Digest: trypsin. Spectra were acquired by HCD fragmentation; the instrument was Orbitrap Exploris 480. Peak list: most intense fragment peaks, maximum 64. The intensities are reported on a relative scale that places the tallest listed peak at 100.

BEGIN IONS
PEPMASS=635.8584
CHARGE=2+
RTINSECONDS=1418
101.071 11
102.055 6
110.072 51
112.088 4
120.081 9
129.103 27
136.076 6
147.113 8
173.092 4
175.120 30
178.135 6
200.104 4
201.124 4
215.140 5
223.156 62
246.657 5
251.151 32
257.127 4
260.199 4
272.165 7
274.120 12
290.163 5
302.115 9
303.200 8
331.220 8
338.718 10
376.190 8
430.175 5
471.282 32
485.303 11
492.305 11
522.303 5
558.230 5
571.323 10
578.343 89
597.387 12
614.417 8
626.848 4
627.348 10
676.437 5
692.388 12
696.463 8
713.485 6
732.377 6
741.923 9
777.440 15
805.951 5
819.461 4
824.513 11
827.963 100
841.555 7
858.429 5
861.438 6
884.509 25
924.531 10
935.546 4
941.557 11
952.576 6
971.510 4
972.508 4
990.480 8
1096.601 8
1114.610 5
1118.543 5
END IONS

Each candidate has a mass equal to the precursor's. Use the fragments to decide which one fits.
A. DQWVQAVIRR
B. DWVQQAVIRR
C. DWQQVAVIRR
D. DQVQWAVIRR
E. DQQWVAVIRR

DWQQVAVIRR, candidate C. b and y ions matched to peaks: 6 for A, 7 for B, 10 for C, 5 for D and 7 for E.

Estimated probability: 0.99
Assigned peaks: 175.12 y1 +R | 331.22 y2 +R | 614.42 y5 +AVI | 713.49 y6 +V | 485.30 y8 2+ +QQ | 578.34 y9 2+ +W | 302.12 b2 +DW | 430.18 b3 +Q | 558.23 b4 +Q | 1096.60 b9 | 597.39 y5-NH3 | 696.46 y6-NH3 | 824.51 y7-NH3 | 952.58 y8-NH3 | 274.12 a2 | 626.85 p-H2O 2+ | 627.35 p-NH3 2+ | 101.07 immonium Q | 112.09 immonium R-NH3